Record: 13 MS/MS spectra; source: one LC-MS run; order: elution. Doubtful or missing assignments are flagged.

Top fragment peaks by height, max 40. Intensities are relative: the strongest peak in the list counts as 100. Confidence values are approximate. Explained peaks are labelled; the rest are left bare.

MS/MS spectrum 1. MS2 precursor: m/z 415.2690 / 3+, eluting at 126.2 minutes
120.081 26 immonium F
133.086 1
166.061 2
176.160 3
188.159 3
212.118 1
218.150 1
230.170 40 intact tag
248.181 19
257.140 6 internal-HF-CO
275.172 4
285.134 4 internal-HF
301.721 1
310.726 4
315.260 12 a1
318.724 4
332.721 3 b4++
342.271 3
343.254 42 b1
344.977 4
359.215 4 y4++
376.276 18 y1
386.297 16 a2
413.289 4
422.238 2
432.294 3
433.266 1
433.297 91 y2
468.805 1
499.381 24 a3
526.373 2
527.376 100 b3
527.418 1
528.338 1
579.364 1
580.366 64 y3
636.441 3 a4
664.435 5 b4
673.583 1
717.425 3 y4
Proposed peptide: (+229.16)-LAIHFGK(+229.16)
Conf.: firm
Explained intensity: 87%
Neutral mass: 1242.785 Da

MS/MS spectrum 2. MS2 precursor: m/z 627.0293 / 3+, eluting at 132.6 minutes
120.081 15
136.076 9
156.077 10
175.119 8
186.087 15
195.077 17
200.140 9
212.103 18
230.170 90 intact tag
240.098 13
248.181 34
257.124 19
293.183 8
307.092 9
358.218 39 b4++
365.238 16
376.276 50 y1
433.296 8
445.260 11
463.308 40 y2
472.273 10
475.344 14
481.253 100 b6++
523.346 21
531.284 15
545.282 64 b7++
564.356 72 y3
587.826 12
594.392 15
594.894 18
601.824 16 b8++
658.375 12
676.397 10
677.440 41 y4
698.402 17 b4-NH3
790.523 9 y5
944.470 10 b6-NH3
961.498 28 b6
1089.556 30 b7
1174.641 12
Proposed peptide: (+229.16)-IRTDMDQIITSK(+229.16)
Conf.: firm
Explained intensity: 63%
Neutral mass: 1878.066 Da

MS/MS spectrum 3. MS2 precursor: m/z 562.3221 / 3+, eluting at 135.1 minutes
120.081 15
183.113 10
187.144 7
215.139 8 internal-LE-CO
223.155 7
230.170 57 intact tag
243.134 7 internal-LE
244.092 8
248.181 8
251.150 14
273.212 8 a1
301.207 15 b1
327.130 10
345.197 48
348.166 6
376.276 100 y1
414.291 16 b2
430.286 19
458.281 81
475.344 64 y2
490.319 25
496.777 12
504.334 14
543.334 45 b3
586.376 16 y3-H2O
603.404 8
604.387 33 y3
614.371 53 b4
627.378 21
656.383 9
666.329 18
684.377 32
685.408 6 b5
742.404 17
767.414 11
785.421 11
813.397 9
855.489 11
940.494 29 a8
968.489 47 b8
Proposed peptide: (+229.16)-ALEAAN(-17.03)GELEVK(+229.16)
Conf.: fair
Neutral mass: 1683.944 Da

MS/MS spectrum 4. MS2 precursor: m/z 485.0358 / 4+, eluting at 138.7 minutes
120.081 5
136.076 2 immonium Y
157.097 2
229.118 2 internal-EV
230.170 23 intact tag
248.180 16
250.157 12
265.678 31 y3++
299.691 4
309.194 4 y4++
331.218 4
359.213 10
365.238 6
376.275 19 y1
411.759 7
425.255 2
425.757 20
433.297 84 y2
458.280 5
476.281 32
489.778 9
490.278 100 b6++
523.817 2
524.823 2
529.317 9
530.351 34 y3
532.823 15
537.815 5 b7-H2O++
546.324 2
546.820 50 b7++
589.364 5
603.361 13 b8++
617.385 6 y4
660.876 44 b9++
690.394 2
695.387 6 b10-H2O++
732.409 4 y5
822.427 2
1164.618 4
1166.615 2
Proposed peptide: TK(+229.16)EVYELLDSPGK(+229.16)
Conf.: good
Explained intensity: 71%
Neutral mass: 1936.114 Da

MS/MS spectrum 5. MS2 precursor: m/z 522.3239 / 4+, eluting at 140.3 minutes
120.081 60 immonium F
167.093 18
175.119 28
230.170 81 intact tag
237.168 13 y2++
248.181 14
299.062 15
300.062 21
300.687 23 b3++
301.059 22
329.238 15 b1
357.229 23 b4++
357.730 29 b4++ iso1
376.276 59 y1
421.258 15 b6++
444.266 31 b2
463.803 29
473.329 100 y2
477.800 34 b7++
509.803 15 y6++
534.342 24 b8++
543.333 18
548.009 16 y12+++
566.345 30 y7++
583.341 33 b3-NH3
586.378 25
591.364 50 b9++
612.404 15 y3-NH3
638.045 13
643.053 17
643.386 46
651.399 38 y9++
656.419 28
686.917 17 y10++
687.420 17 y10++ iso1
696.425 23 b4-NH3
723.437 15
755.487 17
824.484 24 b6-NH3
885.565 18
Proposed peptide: (+229.16)-VDRLAGIINFQRPK(+229.16) selected as M+1
Conf.: firm
Explained intensity: 70%
Neutral mass: 2085.266 Da (M+1 peak)

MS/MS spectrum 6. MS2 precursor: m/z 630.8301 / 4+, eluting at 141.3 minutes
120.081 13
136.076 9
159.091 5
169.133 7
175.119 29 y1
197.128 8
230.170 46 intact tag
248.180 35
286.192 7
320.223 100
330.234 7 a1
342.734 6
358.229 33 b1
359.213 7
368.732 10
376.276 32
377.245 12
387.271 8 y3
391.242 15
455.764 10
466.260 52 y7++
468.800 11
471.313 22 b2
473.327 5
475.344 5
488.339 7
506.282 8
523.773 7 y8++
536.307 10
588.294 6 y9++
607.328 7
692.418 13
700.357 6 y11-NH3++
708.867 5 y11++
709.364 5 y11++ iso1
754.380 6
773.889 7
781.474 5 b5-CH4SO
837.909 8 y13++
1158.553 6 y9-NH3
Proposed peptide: (+229.16)-QLM(+15.99)LNEEQLEDMRQELVR selected as M+1
Conf.: good
Explained intensity: 41%
Neutral mass: 2519.291 Da (M+1 peak)

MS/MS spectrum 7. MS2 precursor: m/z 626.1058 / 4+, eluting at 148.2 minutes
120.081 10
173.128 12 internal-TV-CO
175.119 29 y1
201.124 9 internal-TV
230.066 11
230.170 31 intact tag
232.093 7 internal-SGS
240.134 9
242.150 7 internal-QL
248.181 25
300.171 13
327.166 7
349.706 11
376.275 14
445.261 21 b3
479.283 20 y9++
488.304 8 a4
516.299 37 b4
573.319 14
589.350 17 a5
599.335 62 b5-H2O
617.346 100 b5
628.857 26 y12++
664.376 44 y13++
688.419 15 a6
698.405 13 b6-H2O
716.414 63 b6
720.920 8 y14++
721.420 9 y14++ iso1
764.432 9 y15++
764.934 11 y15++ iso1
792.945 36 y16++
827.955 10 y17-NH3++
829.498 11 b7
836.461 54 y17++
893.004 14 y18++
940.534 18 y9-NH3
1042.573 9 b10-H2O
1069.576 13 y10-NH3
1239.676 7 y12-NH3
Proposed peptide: (+229.16)-AGSATVLSGSIAGLEGGSQLALRR selected as M+1
Conf.: firm
Explained intensity: 86%
Neutral mass: 2500.394 Da (M+1 peak)

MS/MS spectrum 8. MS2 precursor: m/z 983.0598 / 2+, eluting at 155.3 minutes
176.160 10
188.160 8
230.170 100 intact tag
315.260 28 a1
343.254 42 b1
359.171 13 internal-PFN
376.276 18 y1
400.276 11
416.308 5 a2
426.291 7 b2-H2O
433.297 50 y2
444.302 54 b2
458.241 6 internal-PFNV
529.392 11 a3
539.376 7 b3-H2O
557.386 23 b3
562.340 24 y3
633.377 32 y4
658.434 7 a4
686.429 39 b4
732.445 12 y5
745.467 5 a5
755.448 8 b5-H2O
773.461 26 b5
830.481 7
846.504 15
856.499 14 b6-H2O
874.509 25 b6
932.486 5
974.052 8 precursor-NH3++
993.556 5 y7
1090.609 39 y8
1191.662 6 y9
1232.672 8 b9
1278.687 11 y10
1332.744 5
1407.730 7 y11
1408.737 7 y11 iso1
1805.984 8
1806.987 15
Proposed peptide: (+229.16)-LTIESTPFNVAEGK(+229.16) selected as M+1
Conf.: firm
Explained intensity: 89%
Neutral mass: 1964.105 Da (M+1 peak)

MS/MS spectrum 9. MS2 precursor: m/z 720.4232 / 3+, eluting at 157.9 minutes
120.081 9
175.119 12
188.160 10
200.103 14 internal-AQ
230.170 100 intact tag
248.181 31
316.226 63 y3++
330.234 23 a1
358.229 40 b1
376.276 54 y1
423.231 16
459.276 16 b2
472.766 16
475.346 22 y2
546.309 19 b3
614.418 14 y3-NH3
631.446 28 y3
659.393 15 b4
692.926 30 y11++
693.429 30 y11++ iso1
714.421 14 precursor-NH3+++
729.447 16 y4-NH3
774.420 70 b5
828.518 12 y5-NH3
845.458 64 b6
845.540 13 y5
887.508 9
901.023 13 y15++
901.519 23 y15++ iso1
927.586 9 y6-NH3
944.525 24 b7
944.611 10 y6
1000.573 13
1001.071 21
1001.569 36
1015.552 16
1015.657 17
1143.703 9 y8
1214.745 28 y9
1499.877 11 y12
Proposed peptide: (+229.16)-QTSLDAVAQAVVDRVK(+229.16) selected as M+1
Conf.: firm
Explained intensity: 79%
Neutral mass: 2158.248 Da (M+1 peak)

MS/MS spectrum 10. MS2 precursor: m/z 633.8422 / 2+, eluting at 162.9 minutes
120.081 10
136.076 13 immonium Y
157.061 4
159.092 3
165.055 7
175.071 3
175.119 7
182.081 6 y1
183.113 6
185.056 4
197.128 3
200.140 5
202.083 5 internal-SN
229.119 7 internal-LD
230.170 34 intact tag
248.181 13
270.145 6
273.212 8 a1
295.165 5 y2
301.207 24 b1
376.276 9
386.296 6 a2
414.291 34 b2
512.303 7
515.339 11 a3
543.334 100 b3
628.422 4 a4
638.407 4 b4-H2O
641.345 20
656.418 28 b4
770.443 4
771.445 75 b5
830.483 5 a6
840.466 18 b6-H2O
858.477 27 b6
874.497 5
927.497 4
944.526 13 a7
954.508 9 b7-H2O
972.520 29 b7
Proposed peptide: (+229.16)-ALELDSNLY
Conf.: firm
Explained intensity: 79%
Neutral mass: 1265.670 Da

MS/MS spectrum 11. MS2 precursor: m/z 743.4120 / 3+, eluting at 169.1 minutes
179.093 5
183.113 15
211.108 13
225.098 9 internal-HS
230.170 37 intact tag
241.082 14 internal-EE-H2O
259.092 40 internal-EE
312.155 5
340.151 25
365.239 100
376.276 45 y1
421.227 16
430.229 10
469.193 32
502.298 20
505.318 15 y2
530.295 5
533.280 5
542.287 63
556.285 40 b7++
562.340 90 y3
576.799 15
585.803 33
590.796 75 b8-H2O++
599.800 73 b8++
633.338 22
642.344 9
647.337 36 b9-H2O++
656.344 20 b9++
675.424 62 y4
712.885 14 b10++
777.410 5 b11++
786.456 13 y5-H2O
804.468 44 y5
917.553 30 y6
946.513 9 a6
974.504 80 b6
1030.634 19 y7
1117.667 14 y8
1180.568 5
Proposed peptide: (+229.16)-Q(-17.03)VEELYHSLLELGEK(+229.16)
Conf.: fair
Neutral mass: 2227.214 Da

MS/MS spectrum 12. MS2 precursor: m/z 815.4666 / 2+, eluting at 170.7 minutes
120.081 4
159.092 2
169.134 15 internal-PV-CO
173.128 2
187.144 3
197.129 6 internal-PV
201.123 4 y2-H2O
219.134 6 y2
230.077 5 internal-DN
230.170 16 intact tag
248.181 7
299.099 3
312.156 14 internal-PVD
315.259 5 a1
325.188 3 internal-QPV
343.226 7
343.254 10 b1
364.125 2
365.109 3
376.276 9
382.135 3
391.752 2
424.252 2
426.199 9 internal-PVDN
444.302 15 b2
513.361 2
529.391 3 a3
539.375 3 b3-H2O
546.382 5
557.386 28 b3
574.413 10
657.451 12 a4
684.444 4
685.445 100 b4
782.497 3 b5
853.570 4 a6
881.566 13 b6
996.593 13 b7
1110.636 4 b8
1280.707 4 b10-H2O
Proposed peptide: (+229.16)-LTLQPVDNSTISL
Conf.: firm
Explained intensity: 81%
Neutral mass: 1628.919 Da

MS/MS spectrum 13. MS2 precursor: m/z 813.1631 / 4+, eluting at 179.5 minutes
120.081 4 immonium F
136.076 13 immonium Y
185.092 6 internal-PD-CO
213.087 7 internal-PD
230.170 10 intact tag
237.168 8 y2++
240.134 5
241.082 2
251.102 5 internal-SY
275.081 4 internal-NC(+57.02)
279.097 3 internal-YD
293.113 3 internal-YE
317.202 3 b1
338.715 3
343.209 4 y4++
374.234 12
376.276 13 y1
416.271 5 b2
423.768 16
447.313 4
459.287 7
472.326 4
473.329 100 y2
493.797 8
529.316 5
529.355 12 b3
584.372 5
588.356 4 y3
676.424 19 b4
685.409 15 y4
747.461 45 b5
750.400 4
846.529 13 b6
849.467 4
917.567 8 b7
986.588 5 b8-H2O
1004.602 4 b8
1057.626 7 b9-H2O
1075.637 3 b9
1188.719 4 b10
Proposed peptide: (+229.16)-SVLFAVASALVNC(+57.02)TNSYDYEEPDPK(+229.16) selected as M+2
Conf.: good
Explained intensity: 80%
Neutral mass: 3248.623 Da (M+2 peak)

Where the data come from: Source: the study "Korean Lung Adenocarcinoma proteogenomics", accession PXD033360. The analysed material came from Homo sapiens. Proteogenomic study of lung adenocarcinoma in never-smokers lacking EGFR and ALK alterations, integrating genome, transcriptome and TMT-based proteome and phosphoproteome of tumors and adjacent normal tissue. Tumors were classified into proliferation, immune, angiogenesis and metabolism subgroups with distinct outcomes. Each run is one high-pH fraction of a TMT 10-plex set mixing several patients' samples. Experimental condition: material: lung tissue; clinical group: never-smoker lung adenocarcinoma without EGFR or ALK alteration; extract: tryptic peptides, high-pH reversed-phase fraction, global proteome; fraction: 6. Digestion enzyme: trypsin. The measurements used Q Exactive as the mass spectrometer and HCD for fragmentation.